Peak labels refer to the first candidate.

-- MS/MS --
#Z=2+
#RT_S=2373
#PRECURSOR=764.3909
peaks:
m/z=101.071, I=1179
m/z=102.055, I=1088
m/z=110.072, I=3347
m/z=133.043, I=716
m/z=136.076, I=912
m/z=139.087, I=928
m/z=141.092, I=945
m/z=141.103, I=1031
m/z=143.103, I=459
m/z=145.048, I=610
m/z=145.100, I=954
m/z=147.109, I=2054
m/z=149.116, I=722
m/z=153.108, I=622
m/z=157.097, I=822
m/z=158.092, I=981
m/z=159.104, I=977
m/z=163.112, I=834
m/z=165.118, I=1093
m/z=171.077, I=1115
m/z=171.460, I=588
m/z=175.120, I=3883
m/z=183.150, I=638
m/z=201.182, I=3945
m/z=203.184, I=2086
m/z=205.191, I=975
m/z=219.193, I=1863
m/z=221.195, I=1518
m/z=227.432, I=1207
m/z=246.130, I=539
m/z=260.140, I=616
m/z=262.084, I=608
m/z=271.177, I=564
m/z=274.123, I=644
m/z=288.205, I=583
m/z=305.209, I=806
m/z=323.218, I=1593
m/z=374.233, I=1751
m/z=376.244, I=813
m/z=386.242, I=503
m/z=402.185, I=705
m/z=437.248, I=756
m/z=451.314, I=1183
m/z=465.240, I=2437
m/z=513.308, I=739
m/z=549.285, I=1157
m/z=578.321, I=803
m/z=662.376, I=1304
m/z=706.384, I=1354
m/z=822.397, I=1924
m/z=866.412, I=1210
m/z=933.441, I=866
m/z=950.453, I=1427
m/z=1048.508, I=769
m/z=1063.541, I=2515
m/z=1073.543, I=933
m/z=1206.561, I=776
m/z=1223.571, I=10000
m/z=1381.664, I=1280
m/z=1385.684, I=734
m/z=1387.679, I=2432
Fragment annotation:
m/z 1223.571: b7-NH3
m/z 175.120: y1
m/z 1063.541: y8
m/z 465.240: b1
m/z 822.397: y6
m/z 950.453: y7
m/z 706.384: b3
m/z 662.376: y5
m/z 866.412: b4
m/z 101.071: Q immonium
m/z 549.285: y4
m/z 158.092: y1-NH3
m/z 933.441: y7-NH3
m/z 578.321: b2
m/z 1048.508: b6-H2O
m/z 437.248: a1
m/z 133.043: C(cam) immonium
m/z 288.205: y2
m/z 271.177: y2-NH3
Potential peptides:
* [iTRAQ8plex]-C[Carbamidomethyl]LQC[Carbamidomethyl]LSC[Propionamide]IR (prob. 75%)

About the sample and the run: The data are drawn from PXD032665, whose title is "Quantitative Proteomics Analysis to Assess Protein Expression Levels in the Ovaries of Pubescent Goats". The sample originates from Capra hircus. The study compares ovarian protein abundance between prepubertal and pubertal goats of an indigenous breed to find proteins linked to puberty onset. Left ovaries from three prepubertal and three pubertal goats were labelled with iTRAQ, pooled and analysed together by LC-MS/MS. Conditions of this sample: strain: Anhui white goat; material: ovary; itraq mix: prepubertal and pubertal ovaries. The digestion used trypsin. The mass spectrometer used for acquisition was Q Exactive HF.